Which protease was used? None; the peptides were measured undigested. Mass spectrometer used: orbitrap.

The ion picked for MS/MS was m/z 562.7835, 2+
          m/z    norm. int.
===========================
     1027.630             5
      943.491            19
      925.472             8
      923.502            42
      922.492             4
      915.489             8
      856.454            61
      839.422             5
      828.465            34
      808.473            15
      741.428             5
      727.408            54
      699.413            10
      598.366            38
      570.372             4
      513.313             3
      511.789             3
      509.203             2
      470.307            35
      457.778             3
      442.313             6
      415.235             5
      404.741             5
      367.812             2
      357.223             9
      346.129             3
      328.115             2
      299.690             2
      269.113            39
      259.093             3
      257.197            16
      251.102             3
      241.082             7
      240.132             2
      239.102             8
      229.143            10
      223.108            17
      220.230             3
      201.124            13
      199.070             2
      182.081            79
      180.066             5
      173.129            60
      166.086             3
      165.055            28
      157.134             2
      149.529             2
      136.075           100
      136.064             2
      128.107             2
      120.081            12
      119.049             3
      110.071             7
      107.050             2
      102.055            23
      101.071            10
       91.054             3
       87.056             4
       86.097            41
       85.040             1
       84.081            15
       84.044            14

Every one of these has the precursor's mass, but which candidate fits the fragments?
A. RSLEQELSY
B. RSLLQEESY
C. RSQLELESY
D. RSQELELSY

Choice B (RSLLQEESY).

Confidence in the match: high
Annotation:
136.075,imm Y
182.081,y1
856.454,b7
173.129,int(SL-CO)
727.408,b6
86.097,imm L/I
269.113,y2
598.366,b5
470.307,b4
102.055,imm E
943.491,b8
84.044,imm E-H2O
201.124,int(SL)
699.413,a6
101.071,imm Q
357.223,b3
925.472,b8-H2O
915.489,a8
241.082,int(EE-H2O)
442.313,a4
839.422,b7-NH3
570.372,a5
251.102,y2-H2O
259.093,int(EE)
299.690,b5 2+